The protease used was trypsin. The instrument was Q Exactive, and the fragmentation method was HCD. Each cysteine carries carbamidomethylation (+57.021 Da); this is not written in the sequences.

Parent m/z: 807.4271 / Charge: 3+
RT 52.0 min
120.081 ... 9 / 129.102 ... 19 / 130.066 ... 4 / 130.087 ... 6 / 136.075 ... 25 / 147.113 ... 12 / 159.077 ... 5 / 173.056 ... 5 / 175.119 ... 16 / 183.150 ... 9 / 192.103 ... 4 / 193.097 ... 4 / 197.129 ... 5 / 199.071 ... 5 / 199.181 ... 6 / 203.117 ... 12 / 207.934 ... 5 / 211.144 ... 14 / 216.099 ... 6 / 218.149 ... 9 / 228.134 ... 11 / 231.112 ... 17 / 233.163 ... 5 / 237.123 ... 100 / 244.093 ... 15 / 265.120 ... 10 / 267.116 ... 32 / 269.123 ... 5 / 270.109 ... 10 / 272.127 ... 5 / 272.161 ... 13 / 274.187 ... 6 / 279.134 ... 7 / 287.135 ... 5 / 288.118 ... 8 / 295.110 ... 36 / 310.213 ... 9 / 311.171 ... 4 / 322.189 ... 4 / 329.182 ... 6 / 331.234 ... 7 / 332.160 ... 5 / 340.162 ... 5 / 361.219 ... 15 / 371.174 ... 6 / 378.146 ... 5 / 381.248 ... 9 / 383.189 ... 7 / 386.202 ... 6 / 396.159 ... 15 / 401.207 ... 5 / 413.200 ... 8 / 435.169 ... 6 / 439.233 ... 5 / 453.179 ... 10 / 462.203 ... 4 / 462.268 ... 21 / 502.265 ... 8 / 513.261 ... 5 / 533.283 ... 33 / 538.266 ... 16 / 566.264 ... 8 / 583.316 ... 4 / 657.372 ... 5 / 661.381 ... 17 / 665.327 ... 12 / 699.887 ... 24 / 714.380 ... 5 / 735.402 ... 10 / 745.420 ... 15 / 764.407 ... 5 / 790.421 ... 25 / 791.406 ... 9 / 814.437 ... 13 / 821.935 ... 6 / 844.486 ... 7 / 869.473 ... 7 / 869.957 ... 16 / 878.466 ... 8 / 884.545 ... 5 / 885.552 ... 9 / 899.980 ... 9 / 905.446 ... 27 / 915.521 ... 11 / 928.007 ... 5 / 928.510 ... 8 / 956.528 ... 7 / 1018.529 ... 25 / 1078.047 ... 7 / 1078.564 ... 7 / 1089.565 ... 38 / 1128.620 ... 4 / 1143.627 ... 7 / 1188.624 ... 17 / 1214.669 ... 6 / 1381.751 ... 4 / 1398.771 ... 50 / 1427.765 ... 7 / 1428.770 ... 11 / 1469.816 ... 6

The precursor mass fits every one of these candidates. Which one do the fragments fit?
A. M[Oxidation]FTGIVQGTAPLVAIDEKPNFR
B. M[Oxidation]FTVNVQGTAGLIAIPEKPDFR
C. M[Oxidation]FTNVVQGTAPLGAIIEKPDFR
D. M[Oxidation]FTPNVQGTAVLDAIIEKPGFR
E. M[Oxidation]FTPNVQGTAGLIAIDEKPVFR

Final answer: A, M[Oxidation]FTGIVQGTAPLVAIDEKPNFR.

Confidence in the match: near certain
Peak annotations:
| m/z | ion |
|---|---|
| 175.119 | y1 |
| 322.189 | y2 |
| 533.283 | y4 |
| 661.381 | y5 |
| 790.421 | y6 |
| 905.446 | y7 |
| 1018.529 | y8 |
| 1089.565 | y9 |
| 1188.624 | y10 |
| 1398.771 | y12 |
| 699.887 | y12^2+ |
| 1469.816 | y13 |
| 735.402 | y13^2+ |
| 814.437 | y15^2+ |
| 878.466 | y16^2+ |
| 928.007 | y17^2+ |
| 295.110 | b2 |
| 396.159 | b3 |
| 453.179 | b4 |
| 566.264 | b5 |
| 665.327 | b6 |
| 1381.751 | y12-NH3 |
| 869.473 | y16-H2O^2+ |
| 869.957 | y16-NH3^2+ |
| 1128.620 | y21-NH3^2+ |
| 231.112 | b2-CH4SO |
| 332.160 | b3-CH4SO |
| 378.146 | b3-H2O |
| 435.169 | b4-H2O |
| 502.265 | b5-CH4SO |
| 267.116 | a2 |
| 538.266 | a5 |
| 159.077 | internal TG |
| 183.150 | internal PL-CO |
| 211.144 | internal PL |
| 228.134 | internal VQ |
| 269.123 | internal QGT-H2O |
| 272.161 | internal TGI |
| 287.135 | internal QGT |
| 310.213 | internal PLV |
| 381.248 | internal APLV |
| 386.202 | internal VQGT |
| 120.081 | Imm-F |
| 928.510 | y17^2+ isotope |